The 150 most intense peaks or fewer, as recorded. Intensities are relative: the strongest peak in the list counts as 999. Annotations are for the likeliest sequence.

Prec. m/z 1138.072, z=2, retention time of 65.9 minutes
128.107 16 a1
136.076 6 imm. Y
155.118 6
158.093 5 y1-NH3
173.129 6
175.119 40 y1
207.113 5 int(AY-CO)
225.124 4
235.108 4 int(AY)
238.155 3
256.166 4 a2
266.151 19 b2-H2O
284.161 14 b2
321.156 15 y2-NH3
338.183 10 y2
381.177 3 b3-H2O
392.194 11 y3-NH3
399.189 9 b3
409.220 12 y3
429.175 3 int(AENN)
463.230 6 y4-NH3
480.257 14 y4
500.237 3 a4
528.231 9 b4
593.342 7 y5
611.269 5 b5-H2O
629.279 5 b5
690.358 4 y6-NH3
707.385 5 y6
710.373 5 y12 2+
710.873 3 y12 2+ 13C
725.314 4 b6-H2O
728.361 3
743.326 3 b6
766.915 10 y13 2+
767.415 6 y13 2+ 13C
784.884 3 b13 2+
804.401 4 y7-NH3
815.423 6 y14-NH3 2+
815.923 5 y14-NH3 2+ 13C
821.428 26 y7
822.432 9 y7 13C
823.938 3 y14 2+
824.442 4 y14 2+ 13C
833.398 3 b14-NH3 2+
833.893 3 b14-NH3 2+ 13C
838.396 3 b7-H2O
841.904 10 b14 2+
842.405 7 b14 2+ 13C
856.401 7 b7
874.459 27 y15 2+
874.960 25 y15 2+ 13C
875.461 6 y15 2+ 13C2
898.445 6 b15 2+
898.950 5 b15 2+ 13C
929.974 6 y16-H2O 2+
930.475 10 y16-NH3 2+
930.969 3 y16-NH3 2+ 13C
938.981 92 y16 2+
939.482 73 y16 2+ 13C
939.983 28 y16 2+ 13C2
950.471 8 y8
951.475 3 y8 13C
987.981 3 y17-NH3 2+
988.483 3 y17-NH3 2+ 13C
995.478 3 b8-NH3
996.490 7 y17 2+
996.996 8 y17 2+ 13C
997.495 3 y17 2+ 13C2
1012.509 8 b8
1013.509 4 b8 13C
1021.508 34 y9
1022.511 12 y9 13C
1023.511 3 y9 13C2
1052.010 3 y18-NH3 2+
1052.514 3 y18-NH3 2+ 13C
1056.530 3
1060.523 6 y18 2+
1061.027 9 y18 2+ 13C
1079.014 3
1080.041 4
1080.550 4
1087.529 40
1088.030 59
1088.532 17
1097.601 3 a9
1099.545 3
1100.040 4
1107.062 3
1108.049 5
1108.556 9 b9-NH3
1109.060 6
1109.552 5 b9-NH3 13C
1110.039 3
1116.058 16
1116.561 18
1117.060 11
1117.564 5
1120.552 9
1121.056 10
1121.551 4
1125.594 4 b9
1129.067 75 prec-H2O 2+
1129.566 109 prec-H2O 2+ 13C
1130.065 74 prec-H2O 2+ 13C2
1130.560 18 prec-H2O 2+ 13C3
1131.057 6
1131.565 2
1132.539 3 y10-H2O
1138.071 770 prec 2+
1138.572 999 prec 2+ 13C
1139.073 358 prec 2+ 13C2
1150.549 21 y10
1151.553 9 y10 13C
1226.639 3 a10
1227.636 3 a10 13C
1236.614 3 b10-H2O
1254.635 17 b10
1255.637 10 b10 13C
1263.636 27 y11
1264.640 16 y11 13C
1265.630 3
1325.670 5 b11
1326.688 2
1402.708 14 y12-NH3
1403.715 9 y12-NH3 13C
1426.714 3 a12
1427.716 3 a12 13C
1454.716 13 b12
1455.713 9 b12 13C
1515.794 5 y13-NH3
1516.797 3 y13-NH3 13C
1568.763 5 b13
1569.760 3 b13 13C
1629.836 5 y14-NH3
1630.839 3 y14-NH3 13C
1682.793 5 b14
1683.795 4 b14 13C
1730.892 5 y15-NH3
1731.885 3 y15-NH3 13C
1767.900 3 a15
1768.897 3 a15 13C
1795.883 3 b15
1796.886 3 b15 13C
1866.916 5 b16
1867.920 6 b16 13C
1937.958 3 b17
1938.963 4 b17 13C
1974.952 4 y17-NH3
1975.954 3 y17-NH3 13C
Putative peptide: (ac)-LQDETNLRLEAENNLAAYR 0.99
Chemical formula: C96H155N29O35
Explained intensity: 93%
Observed mass: 2274.129 Da
Order not shown by the fragments: none

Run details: The sample comes from Homo sapiens. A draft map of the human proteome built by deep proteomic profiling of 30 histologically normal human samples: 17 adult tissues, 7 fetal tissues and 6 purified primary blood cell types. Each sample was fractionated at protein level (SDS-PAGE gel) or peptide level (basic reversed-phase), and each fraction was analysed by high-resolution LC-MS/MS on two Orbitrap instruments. Digestion protease: trypsin. The fragments were produced by HCD.